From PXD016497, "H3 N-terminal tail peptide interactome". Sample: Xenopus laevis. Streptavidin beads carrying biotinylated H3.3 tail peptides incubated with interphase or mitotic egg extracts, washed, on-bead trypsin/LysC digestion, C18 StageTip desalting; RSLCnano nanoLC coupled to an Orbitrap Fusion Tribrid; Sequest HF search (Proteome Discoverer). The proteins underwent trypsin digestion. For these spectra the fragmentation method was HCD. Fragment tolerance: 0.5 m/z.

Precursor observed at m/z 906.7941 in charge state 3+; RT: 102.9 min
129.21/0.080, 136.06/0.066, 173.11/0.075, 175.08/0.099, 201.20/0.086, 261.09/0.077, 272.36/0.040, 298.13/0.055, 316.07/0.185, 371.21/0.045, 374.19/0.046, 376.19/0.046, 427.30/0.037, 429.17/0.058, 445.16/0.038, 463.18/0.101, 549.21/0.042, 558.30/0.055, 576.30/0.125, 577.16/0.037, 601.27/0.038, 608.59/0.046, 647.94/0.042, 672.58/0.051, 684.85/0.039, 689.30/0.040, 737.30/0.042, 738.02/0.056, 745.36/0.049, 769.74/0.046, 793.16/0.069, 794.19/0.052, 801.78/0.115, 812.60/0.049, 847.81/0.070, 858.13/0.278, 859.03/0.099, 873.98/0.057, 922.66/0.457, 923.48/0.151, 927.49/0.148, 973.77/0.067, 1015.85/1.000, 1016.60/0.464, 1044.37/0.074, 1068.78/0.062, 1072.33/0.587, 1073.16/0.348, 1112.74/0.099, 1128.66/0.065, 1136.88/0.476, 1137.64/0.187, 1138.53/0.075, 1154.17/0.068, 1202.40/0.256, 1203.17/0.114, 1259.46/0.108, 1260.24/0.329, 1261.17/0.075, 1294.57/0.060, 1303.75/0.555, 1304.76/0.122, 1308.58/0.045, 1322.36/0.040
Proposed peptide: ISDMELWELQEEERISTLLVER
P(correct): 99%
Alternatives: n/a
Mods: none
Calculated mass: 2717.3582 Da
Cleavages seen: 9 of 21
Order not shown by the fragments: I1-S2, L9-E12, E13-E21
Peak annotations: a(2) at 173.11, y(1) at 175.08, b(2) at 201.20, b(3)-H2O at 298.13, b(3) at 316.07, b(4)-H2O at 429.17, b(5)-H2O at 558.30, b(5) at 576.30, b(5) M+1 at 577.16, y(10) 2+ at 608.59, b(6) at 689.30, y(13) 2+ or y(19) 3+ at 801.78, y(14) 2+ at 858.13, y(15) 2+ at 922.66, y(16) 2+ at 1015.85, y(9)-H2O at 1068.78, y(17) 2+ at 1072.33, y(18) 2+ at 1136.88, y(19) 2+ at 1202.40, y(20) 2+ at 1259.46